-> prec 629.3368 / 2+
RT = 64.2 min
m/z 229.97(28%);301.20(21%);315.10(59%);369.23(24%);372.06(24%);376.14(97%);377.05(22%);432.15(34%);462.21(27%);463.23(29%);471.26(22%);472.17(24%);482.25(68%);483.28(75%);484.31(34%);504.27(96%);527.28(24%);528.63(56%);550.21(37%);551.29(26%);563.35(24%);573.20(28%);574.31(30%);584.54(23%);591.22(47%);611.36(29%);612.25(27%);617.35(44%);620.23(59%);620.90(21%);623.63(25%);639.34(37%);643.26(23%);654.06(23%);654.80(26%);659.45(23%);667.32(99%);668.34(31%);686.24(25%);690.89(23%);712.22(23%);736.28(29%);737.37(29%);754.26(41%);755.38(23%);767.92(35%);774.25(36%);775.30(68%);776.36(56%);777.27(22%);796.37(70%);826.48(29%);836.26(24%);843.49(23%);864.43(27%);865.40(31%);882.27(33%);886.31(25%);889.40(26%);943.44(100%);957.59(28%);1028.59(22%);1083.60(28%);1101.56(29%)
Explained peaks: 315.10 b3 | 376.14 y1 | 377.05 y1 M+1 | 462.21 b4 | 472.17 y5 2+ | 504.27 y2 | 573.20 b5-H2O | 591.22 b5 | 620.23 precursor-H2O 2+ | 667.32 y3 | 668.34 y3 M+1 | 736.28 b6-H2O | 754.26 b6 | 755.38 b6 M+1 | 796.37 y4 | 882.27 b7 | 943.44 y5
Candidate: NSLFEYQK[TMT6plex], probability 99%
PTMs: a TMT 6/10/11-plex tag on K8; Chemical formula: C55[13C]4H89N12[15N]O17; Theoretical neutral mass: 1256.6604 Da; Mass error: -1.1 ppm; Matched intensity: 38%; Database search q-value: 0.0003; Source protein: Fibrinogen alpha chain (FGA, P02671); Protein positions: 90-97; Organism: Homo sapiens; Measured neutral mass: 1256.659 Da; Order not shown by the fragments: N1-L3

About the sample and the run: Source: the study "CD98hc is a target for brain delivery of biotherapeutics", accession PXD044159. Material from Homo sapiens was analysed. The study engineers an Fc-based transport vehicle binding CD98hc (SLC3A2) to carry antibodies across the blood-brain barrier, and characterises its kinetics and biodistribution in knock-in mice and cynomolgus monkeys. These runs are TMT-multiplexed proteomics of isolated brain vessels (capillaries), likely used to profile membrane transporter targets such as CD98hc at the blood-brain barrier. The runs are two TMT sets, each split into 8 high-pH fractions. Brain capillaries lysed in DDM buffer, sonicated, reduced/alkylated, TCA-precipitated, LysC/trypsin digested, TMT 10-plex labelled, pooled, high-pH reversed-phase fractionated into 8 fractions; LC-MS2/MS3 on Orbitrap Fusion. Digestion was done with trypsin. Spectra from Orbitrap Fusion, fragmentation method CID. Fragment masses are of low resolution, good to about 0.5 m/z.